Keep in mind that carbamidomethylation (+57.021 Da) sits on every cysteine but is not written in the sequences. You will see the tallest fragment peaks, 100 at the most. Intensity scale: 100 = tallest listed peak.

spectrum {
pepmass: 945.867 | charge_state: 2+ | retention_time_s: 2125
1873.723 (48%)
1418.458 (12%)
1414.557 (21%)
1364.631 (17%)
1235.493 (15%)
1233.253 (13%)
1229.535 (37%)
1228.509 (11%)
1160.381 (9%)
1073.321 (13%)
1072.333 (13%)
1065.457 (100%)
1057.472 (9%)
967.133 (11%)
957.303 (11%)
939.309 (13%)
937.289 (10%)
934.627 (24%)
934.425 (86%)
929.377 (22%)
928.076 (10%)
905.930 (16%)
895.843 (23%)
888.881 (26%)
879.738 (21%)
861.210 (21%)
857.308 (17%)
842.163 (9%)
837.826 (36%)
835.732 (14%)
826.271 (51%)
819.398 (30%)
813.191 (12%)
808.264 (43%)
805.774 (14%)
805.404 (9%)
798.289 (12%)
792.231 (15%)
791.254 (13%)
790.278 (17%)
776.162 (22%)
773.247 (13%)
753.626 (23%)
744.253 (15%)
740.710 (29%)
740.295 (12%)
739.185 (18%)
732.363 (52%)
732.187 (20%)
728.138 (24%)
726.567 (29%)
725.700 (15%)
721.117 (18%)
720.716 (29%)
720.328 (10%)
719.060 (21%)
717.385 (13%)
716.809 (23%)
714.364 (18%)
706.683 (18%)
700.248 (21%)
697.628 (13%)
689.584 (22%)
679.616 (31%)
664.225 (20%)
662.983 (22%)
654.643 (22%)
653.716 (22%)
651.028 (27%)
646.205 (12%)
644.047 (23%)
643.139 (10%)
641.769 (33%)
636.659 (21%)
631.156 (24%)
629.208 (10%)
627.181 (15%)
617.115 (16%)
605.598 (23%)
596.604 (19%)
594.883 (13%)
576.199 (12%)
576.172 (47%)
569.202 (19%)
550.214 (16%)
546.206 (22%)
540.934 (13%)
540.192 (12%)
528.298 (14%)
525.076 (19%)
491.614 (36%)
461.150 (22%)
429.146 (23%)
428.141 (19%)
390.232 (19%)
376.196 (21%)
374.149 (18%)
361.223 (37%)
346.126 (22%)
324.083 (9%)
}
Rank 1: SEEDDSYMDSNEINSR 0.99
Modified residues: none; Theoretical neutral mass: 1889.7221 Da; Bond coverage: 10 of 15; Protein: Uncharacterized protein (LOC116042790, A0A8C9WZR1); Residues: 737-752; Measured neutral mass: 1889.719 Da; Order not fixed by the main ion series: S1-E2, N11-I13, N14-R16
Fragment assignments:
* 346.126 = b3
* 376.196 = y3
* 461.150 = b4
* 576.172 = b5
* 714.364 = y6-H2O
* 732.363 = y6
* 808.264 = b7-H2O
* 819.398 = y7
* 826.271 = b7
* 837.826 = y14²⁺
* 934.425 = y8
* 939.309 = b8-H2O
* 957.303 = b8
* 1065.457 = y9
* 1072.333 = b9
* 1228.509 = y10

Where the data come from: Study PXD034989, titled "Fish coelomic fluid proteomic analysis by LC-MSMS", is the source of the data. Proteins were digested with trypsin. The instrument was timsTOF Pro.